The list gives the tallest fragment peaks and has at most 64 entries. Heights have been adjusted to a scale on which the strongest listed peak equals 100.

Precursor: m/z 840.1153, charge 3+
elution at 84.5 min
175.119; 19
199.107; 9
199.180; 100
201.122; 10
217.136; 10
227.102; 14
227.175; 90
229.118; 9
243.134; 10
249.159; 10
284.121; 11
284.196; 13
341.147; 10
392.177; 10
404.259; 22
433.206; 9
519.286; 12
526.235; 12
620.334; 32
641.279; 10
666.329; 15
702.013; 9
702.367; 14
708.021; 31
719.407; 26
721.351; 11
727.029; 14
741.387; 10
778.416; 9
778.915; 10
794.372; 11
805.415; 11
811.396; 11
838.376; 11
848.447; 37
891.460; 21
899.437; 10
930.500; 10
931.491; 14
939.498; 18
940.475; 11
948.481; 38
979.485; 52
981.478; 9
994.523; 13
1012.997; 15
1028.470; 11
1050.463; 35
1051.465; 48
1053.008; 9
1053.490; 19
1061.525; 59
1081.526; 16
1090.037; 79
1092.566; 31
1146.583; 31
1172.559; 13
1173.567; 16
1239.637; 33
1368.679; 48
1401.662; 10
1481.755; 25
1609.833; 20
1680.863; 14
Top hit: LLLGPENTAQIEFLMEVTDKTR [very strong]
Modifications: none; Molecular formula: C111H184N28O36S; Intensity explained: 70%; Bonds covered: 19 of 21; Measured neutral mass: 2517.324 Da
Ions assigned:
175.119,y1
199.107,internal-PE-CO
199.180,a2
201.122,internal-VT
227.102,internal-PE
227.175,b2
229.118,internal-EV
243.134,internal-IE
284.121,internal-GPE
284.196,internal-LLG
341.147,internal-PEN
404.259,y3
519.286,y4
620.334,y5
702.367,y6-NH3
719.407,y6
727.029,y19^3
741.387,y12^2
805.415,y13^2
848.447,y7
891.460,y15^2
948.481,y16^2
979.485,y8
1012.997,y17^2
1053.008,y18-NH3^2
1061.525,y18^2
1081.526,y19-NH3^2
1090.037,y19^2
1092.566,y9
1146.583,y20^2
1239.637,y10
1368.679,y11
1481.755,y12
1609.833,y13
1680.863,y14

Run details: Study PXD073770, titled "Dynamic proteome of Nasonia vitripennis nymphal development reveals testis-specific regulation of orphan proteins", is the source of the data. Biological source: Nasonia vitripennis. The proteins were cleaved with trypsin. Measurements were performed with Q Exactive HF as the instrument.